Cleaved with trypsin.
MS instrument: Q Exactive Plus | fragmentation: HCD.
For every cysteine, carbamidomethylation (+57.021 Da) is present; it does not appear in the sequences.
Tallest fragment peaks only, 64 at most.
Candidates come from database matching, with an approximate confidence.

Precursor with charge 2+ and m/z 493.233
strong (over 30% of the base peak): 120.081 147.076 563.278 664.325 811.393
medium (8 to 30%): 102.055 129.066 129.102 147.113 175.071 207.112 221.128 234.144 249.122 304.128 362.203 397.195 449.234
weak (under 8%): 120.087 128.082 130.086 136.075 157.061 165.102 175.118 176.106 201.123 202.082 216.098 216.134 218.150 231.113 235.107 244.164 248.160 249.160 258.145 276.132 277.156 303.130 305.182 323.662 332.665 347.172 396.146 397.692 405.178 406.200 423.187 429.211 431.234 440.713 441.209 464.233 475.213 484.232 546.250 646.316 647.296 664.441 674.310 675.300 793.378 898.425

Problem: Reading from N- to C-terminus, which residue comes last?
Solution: K, that is, lysine.

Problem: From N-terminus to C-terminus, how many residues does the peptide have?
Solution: Peptide length = 10 residues.

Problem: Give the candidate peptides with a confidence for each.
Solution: SSFTNSGASK
Confidence in the match: 99%

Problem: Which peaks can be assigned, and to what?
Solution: {"120.081": "immonium F", "129.066": "GA internal", "129.102": "y1-H2O", "130.086": "y1-NH3", "147.076": "a2", "147.113": "y1", "157.061": "b2-H2O", "175.071": "b2", "202.082": "NS internal", "207.112": "SF-CO internal", "216.098": "TN internal", "216.134": "y2-H2O", "221.128": "FT-CO internal", "231.113": "FT-H2O internal", "234.144": "y2", "235.107": "SF internal", "249.122": "FT internal", "303.130": "TNS internal", "304.128": "b3-H2O", "305.182": "y3", "323.662": "y7-H2O(2+)", "332.665": "y7(2+)", "362.203": "y4", "397.195": "y8-H2O(2+)", "397.692": "y8-NH3(2+)", "405.178": "b4-H2O", "406.200": "y8(2+)", "423.187": "b4", "440.713": "y9-H2O(2+)", "449.234": "y5", "484.232": "prec-H2O(2+)", "546.250": "y6-NH3", "563.278": "y6", "646.316": "y7-H2O", "647.296": "y7-NH3", "664.325": "y7", "793.378": "y8-H2O", "811.393": "y8", "898.425": "y9"}

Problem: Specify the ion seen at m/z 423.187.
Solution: The peak at m/z 423.187 belongs to b4, i.e. the first 4 residues (SSFT), charge 1+.

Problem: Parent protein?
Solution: AAA+ ATPase domain-containing protein (AXG93_1154s1590, A0A176WS87), residues 337 to 346; it is shared, with other genes numbering 1.